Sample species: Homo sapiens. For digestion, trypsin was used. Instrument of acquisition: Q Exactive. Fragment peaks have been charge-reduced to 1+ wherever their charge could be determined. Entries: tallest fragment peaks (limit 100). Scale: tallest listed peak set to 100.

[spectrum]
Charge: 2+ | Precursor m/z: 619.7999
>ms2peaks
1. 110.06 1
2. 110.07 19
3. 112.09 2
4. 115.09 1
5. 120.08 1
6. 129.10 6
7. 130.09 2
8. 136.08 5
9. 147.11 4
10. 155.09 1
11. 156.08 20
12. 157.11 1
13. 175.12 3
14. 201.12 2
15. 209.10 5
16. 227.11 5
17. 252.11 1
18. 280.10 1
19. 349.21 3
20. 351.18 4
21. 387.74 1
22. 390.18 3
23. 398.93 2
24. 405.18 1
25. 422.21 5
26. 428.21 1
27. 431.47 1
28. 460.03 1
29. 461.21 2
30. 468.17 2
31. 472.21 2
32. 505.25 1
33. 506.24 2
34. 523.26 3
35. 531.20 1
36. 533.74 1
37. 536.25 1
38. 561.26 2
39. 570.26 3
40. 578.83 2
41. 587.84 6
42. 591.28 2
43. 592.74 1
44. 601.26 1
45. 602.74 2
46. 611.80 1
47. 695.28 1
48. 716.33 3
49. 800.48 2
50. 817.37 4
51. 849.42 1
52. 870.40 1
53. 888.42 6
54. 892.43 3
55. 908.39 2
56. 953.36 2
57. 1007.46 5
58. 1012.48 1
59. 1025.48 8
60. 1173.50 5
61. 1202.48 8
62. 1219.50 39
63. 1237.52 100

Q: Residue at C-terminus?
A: It is histidine (H).

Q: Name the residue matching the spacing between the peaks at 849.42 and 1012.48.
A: With a residue mass of 163.06, tyrosine (Y) matches the gap of 163.06.

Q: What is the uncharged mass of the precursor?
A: 1237.585 Da [(m/z − 1.00728) × 2].

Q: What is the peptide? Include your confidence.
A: VNHATPSAAYAH
Match probability: 99%

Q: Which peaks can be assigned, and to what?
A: imm(H) = 110.07, imm(Y) = 136.08, y1 = 156.08, y2-18 = 209.10, y2 = 227.11, b3 = 351.18, y3 = 390.18, b4-17 = 405.18, b4 = 422.21, y4 = 461.21, b5-18 = 505.25, b5-17 = 506.24, b5 = 523.26, y11-18^2 = 561.26, y11^2 = 570.26, y7 = 716.33, y8 = 817.37, b9 = 849.42, y9-18 = 870.40, y9 = 888.42, y10-18 = 1007.46, b10 = 1012.48, y10 = 1025.48